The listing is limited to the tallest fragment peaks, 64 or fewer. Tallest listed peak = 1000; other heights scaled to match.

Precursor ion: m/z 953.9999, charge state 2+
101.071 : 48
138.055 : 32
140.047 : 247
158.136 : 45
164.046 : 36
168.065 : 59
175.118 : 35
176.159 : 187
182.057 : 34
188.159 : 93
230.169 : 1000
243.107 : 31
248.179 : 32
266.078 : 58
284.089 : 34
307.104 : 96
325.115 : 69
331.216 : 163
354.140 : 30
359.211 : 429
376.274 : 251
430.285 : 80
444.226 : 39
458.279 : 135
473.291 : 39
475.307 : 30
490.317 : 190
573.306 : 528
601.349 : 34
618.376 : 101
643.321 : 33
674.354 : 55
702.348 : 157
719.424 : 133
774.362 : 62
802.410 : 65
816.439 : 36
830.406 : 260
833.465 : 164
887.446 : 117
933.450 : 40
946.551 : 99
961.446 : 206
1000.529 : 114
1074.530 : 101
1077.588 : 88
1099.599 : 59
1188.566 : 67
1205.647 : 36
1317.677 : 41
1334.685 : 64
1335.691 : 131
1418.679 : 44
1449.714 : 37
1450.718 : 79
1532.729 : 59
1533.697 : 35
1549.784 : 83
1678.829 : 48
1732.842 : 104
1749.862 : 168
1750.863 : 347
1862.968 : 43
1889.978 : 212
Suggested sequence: (tmt)-EVDEQMLNTQNK(tmt)
Match confidence: confident, 99%
Also possible: none
PTMs: a TMT 6/10/11-plex tag on the N-terminus and a TMT 6/10/11-plex tag on K12
Theoretical neutral mass: 1905.9872 Da
Intensity explained: 61%
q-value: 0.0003
Observed mass: 1905.985 Da
Stretches of unproven order: none
Assigned peaks:
  101.071 imm. Q
  230.169 tag ion
  243.107 int(QN)
  331.216 a1
  359.211 b1
  376.274 y1
  430.285 a2
  458.279 b2
  473.291 y2-NH3
  490.317 y2
  573.306 b3
  601.349 y3-NH3
  618.376 y3
  674.354 a4
  702.348 b4
  719.424 y4
  802.410 a5
  816.439 y5-NH3
  830.406 b5
  833.465 y5
  933.450 a6
  946.551 y6
  961.446 b6
  1074.530 b7
  1077.588 y7
  1188.566 b8
  1205.647 y8
  1334.685 y9
  1449.714 y10

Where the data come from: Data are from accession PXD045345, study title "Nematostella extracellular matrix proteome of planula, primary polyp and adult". In terms of species, the sample is from Nematostella vectensis. Recorded for this sample: material: decellularized mesoglea (extracellular matrix). Digestion: trypsin. MS/MS acquired on Q Exactive.